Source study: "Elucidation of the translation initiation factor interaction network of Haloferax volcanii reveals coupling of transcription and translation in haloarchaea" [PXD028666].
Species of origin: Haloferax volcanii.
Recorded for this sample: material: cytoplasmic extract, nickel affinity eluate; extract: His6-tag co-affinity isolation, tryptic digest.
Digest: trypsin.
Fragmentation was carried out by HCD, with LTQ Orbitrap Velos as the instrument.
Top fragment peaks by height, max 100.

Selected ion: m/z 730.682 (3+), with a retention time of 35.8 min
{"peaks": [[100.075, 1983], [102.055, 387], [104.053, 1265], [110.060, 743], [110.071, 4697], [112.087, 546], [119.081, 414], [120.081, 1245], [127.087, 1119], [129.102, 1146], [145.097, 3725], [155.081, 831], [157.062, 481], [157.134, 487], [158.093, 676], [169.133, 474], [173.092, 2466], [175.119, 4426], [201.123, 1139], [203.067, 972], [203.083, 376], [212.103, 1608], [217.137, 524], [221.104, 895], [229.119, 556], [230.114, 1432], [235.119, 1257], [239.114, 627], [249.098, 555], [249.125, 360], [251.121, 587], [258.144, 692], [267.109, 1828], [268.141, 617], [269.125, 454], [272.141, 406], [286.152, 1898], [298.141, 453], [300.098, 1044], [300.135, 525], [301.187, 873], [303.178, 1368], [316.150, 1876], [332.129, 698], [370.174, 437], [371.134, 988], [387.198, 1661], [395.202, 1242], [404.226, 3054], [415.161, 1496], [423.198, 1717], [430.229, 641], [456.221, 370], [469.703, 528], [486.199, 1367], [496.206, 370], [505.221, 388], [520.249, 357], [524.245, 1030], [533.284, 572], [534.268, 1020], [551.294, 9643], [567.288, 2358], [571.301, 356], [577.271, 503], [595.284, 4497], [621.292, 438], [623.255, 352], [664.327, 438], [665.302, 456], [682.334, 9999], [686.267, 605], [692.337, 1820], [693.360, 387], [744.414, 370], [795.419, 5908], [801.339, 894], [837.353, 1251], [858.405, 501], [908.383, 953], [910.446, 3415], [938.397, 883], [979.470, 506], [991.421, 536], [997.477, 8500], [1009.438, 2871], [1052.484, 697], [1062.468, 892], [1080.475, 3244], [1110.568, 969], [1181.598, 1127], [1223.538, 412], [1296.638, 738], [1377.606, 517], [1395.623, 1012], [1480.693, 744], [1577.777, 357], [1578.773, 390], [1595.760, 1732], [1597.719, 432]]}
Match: ATGVEHPW(+15.99)DAISDLMFTQR - very high
Modifications: oxidation on W8 | Calculated mass: 2189.0212 Da | Matched intensity: 81% | Cleavages seen: 15 of 18 | Observed mass: 2189.024 Da
Peak annotations: 102.055 -> imm. E; 104.053 -> imm. M; 110.071 -> imm. H; 112.087 -> imm. R-NH3; 120.081 -> imm. F; 145.097 -> a_2; 155.081 -> b_2-H2O; 158.093 -> y_1-NH3; 173.092 -> b_2; 175.119 -> y_1; 201.123 -> int(IS); 203.067 -> int(SD); 212.103 -> b_3-H2O; 229.119 -> int(VE); 230.114 -> b_3; 235.119 -> int(HP); 239.114 -> int(EH-CO); 249.098 -> int(EH-H2O); 249.125 -> int(FT); 258.144 -> int(TGV); 267.109 -> int(EH); 272.141 -> int(PW(+15.99)-CO); 286.152 -> y_2-NH3; 298.141 -> int(ISD-H2O); 300.135 -> int(PW(+15.99)); 303.178 -> y_2; 316.150 -> int(ISD); 387.198 -> y_3-NH3; 404.226 -> y_3; 415.161 -> int(PW(+15.99)D); 423.198 -> int(GVEH); 486.199 -> int(PW(+15.99)DA); 505.221 -> b_9^2+; 533.284 -> y_4-H2O; 534.268 -> y_4-NH3; 551.294 -> y_4; 567.288 -> a_6; 577.271 -> b_6-H2O; 595.284 -> b_6; 664.327 -> y_5-H2O; 665.302 -> y_5-NH3; 682.334 -> y_5; 692.337 -> b_7; 795.419 -> y_6; 858.405 -> y_14-NH3^2+; 910.446 -> y_7; 979.470 -> y_8-H2O; 991.421 -> b_9-H2O; 997.477 -> y_8; 1009.438 -> b_9; 1052.484 -> a_10; 1062.468 -> b_10-H2O; 1080.475 -> b_10; 1110.568 -> y_9; 1181.598 -> y_10; 1296.638 -> y_11; 1377.606 -> b_13-H2O; 1395.623 -> b_13; 1480.693 -> y_12-H2O; 1595.760 -> y_13